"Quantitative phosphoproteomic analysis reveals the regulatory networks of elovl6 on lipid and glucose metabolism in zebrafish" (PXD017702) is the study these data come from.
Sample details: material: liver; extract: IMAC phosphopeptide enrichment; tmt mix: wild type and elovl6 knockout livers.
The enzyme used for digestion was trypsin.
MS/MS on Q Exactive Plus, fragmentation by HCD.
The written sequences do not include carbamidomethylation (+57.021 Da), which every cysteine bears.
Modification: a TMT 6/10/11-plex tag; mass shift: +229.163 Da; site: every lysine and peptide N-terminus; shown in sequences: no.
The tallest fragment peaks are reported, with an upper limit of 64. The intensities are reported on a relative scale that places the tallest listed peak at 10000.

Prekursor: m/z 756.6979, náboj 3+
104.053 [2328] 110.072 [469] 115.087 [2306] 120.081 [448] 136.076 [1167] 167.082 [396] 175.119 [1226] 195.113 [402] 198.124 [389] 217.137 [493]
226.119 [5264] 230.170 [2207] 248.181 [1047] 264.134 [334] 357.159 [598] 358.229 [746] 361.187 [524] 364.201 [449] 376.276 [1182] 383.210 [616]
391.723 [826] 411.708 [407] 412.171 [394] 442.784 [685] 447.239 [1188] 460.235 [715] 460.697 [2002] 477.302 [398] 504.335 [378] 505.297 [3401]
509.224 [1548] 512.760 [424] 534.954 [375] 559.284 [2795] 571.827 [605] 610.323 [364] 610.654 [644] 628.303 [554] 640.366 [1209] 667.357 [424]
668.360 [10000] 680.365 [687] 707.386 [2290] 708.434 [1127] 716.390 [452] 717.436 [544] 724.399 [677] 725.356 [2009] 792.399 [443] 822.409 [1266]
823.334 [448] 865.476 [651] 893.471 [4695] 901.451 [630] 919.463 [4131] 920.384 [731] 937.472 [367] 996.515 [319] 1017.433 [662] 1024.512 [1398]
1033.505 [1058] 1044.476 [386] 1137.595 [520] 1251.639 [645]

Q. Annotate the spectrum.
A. 104.053: Imm-M | 120.081: Imm-F | 136.076: Imm-Y | 175.119: y1 | 195.113: internal PP | 198.124: internal PQ-28 | 226.119: internal PQ | 230.170: cleaved tag | 357.159: internal PQM | 358.229: b2 | 411.708: y8-98^2 | 412.171: y7^2 | 460.235: y9-98^2 | 460.697: y8^2 | 477.302: a3 | 505.297: b3 | 509.224: y9^2 | 559.284: y5 | 628.303: y6-98 | 640.366: a4 | 668.360: b4 | 725.356: y7-98 | 822.409: y8-98 | 823.334: y7 | 865.476: a6 | 893.471: b6 | 919.463: y9-98 | 920.384: y8 | 996.515: a7 | 1017.433: y9 | 1024.512: b7 | 1033.505: y10-98 | 1137.595: b8 | 1251.639: b9

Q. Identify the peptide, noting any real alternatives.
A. GAFYPQMLNPPPS(ph)PATDR (99%)

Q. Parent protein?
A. Low density lipoprotein receptor-related protein 5 (lrp5, F1QTJ4), residues 1491 to 1508.

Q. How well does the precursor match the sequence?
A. Error in ppm: +3.1 (calculated m/z 756.6956).